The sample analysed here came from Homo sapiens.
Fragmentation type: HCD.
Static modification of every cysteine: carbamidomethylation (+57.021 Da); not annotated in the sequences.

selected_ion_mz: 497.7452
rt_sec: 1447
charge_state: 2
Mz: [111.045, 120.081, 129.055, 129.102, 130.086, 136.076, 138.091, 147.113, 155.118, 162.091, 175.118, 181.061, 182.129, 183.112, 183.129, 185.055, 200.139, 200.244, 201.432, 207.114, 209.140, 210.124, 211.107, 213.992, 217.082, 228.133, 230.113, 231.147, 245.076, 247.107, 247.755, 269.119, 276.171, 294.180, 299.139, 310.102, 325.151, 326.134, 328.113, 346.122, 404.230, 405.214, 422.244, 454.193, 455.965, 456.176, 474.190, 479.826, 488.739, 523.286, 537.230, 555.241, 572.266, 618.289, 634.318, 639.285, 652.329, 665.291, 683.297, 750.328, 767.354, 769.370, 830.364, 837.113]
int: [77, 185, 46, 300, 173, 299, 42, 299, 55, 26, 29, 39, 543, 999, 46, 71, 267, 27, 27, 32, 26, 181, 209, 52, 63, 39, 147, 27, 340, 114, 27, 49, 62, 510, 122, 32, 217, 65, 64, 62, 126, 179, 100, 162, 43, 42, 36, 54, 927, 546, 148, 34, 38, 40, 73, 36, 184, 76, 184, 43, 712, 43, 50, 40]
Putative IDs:
1) QVDETQFK | near certain, 99%
Mods: none | Calculated mass: 993.4767 Da | Mass error: -0.9 ppm | Explained intensity: 65% | Organism: Homo sapiens | Neutral mass: 993.476 Da
Peak identities:
488.739: precursor-H2O²⁺
767.354: y6
523.286: y4
294.180: y2
245.076: internal DE
129.102: y1-H2O
147.113: y1
200.139: a2
325.151: b3-H2O
211.107: b2-NH3
120.081: Imm-F
652.329: y5
683.297: b6-H2O
210.124: b2-H2O
405.214: y3-NH3
130.086: y1-NH3
454.193: b4-H2O
230.113: internal TQ
404.230: y3-H2O
634.318: y5-H2O
326.134: b3-NH3
328.113: internal DET-H2O
217.082: internal DE-CO
276.171: y2-H2O
346.122: internal DET
830.364: b7-H2O
750.328: y6-NH3
228.133: b2
555.241: b5-H2O